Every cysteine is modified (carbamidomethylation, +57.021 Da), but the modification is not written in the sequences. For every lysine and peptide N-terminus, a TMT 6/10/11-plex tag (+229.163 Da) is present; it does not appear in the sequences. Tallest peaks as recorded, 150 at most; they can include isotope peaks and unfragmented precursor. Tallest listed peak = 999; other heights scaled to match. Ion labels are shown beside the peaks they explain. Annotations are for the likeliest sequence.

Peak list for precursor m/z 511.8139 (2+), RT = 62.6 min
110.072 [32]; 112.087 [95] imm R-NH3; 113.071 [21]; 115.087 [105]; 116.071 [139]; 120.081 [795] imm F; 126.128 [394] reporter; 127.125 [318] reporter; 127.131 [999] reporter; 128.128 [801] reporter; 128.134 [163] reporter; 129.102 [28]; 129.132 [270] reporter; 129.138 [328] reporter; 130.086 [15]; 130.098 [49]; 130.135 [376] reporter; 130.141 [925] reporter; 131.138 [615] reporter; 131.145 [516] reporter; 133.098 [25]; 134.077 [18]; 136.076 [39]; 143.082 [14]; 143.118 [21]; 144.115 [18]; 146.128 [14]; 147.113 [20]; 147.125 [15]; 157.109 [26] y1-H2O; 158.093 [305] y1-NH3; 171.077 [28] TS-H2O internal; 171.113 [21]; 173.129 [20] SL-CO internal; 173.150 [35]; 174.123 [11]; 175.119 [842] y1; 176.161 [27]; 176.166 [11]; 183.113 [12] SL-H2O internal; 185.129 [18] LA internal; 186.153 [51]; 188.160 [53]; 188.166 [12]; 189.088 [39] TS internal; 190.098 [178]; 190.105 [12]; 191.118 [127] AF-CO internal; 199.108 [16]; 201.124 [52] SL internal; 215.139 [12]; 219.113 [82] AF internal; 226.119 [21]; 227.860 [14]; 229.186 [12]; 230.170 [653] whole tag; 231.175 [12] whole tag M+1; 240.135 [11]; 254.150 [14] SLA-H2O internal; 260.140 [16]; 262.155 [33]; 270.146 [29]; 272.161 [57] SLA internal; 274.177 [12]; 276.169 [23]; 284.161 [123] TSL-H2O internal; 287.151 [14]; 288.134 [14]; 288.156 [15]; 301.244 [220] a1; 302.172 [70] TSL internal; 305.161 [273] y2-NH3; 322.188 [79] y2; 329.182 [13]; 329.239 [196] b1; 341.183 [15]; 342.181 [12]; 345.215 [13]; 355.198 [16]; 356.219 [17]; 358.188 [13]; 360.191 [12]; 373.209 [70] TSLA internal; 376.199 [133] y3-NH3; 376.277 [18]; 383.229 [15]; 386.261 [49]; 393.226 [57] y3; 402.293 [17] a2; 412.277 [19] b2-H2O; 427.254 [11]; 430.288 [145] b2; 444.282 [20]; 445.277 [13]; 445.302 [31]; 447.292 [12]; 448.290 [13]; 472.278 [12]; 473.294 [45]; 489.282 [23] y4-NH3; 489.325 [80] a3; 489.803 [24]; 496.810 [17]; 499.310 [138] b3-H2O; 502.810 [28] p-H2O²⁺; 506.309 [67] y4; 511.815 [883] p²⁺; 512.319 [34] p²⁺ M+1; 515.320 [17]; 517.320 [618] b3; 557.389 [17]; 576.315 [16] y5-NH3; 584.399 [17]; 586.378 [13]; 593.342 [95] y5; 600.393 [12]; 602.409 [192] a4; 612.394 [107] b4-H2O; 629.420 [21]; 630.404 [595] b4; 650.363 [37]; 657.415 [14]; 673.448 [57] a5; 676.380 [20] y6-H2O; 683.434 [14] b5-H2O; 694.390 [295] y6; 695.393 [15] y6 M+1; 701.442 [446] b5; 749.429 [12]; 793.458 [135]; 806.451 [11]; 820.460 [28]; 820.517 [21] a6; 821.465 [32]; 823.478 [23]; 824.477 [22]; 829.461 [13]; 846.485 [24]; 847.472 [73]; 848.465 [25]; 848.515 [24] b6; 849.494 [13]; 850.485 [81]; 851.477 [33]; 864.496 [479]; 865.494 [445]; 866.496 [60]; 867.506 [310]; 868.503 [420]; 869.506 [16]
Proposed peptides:
1. VTSLAFR - 0.99
Matched intensity: 78%
Cleavages seen: 6 of 6
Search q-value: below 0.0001
Observed mass: 1021.613 Da
Order not fixed by the main ion series: none

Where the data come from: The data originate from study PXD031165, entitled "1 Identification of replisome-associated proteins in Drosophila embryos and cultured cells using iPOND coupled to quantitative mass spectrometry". Organism: Drosophila melanogaster. Sample conditions: extract: iPOND streptavidin pull-down of EdU-labelled nascent chromatin; multiplexed conditions: EdU pulse and thymidine chase replicates. For digestion, trypsin was used. The data were collected using HCD fragmentation.